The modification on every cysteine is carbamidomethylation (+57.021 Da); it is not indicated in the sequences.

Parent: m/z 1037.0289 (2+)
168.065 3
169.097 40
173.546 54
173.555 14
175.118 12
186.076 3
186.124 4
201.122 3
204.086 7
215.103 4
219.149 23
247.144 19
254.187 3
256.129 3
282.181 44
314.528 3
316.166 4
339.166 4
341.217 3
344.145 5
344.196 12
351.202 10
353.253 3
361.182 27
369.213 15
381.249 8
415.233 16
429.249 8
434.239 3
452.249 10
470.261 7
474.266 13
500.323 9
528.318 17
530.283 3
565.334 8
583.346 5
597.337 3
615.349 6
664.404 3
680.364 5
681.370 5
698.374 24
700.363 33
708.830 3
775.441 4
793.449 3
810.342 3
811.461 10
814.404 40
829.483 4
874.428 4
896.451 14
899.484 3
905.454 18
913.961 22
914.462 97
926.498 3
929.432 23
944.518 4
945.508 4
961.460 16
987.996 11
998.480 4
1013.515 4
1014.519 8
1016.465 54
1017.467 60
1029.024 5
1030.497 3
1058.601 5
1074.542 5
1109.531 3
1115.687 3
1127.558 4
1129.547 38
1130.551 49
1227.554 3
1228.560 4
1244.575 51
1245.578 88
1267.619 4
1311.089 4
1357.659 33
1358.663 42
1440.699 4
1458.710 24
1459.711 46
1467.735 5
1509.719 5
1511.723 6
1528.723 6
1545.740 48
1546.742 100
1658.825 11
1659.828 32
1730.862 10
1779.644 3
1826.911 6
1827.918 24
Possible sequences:
#1 VFPALSTLDLSDNPELGER, 99%
Mods: none
Backbone bonds with an ion: 15 of 18
From protein: Monocyte differentiation antigen CD14 (Cd14, P10810)
Residues: 188-206
Observed mass: 2072.043 Da
Residues the ladder does not order: V1-F2, P14-E15, G17-E18
Fragment assignments: 1017.467 [y9+i], 1016.465 [y9], 1244.575 [y11], 1130.551 [y10+i], 1545.740 [y14], 282.181 [internal PAL], 1358.663 [y12+i], 814.404 [y7], 1129.547 [y10], 700.363 [y6], 1357.659 [y12], 361.182 [y3], 1458.710 [y13], 929.432 [y8], 219.149 [a2], 913.961 [y17^2], 247.144 [b2], 905.454 [y17-NH3^2], 528.318 [b5], 415.233 [b4], 369.213 [internal PALS], 474.266 [y4], 344.196 [b3], 175.118 [y1], 1658.825 [y15], 500.323 [a5], 429.249 [internal FPAL], 470.261 [internal PALST], 615.349 [b6], 1826.911 [y17], 1528.723 [y14-NH3], 583.346 [internal PALSTL], 1440.699 [y13-H2O], 1228.560 [y11-NH3+i], 316.166 [internal FPA], 829.483 [b8], 1227.554 [y11-NH3], 926.498 [b9-H2O], 597.337 [b6-H2O]

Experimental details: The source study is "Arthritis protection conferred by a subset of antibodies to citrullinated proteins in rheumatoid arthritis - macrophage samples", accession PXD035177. Source species: Mus musculus. Sample details: material: macrophage protein extract; treatment: LPS stimulation overnight; dose: 500 ng/ml LPS; extract: immunoprecipitation with biotinylated monoclonal antibody. Protease: trypsin. Instrument: Orbitrap Fusion Lumos; fragmentation: HCD.